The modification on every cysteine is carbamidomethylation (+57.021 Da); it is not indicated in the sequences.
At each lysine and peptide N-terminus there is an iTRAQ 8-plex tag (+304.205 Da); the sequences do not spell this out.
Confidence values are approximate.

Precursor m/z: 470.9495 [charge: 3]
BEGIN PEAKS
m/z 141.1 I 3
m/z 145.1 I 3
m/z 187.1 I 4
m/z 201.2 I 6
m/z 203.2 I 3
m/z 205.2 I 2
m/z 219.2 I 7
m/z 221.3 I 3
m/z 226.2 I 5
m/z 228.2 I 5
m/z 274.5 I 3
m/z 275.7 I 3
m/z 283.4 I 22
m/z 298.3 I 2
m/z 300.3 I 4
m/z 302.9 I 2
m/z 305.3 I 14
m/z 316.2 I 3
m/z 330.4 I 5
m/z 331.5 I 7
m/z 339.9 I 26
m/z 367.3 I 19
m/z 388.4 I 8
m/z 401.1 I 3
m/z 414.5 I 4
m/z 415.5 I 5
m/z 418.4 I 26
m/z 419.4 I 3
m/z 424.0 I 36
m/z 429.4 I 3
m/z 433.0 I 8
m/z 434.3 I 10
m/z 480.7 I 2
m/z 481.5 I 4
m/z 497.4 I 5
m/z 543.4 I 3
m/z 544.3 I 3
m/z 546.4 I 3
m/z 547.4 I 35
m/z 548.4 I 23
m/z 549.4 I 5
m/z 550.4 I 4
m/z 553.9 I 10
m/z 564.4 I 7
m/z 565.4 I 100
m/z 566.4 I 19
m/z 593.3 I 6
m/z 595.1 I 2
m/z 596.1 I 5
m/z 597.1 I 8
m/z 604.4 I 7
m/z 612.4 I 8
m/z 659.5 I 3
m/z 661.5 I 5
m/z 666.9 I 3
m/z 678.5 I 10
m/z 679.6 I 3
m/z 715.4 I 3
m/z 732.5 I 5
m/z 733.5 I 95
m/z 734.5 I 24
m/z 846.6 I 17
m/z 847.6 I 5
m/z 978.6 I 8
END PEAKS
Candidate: LEGELNK
Confidence: near certain
Calculated monoisotopic mass: 1409.8340 Da; Precursor error: -5.2 ppm; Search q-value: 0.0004; Neutral mass: 1409.827 Da
Marked peaks: y1++ +K at 226.2 | y2 +N at 565.4 | y2++ at 283.4 | y3 +L at 678.5 | y3++ at 339.9 | y5++ +GE at 433.0 | y6++ +E at 497.4 | b1 +L at 418.4 | b2 +E at 547.4 | b3 +G at 604.4 | b4 +E at 733.5 | b4++ at 367.3 | b5 +L at 846.6 | b5++ at 424.0 | y1-NH3 at 434.3 | y3-NH3 at 661.5 | b4-H2O at 715.4 | b1 M+1 at 419.4 | y2 M+1 at 566.4 | y3 M+1 at 679.6 | b4 M+1 at 734.5 | b5 M+1 at 847.6

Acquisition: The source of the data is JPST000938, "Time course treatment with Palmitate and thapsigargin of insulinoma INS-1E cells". The sample is from Rattus rattus. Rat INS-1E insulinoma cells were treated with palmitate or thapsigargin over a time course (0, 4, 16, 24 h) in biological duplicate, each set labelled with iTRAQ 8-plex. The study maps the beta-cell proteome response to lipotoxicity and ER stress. Sample conditions: material: INS-1E insulinoma cells; strain: INS-1E. The proteins were cleaved with trypsin. Instrument and fragmentation method: LTQ Orbitrap Velos, CID. Low-resolution MS/MS; allow 0.5 m/z on fragment masses.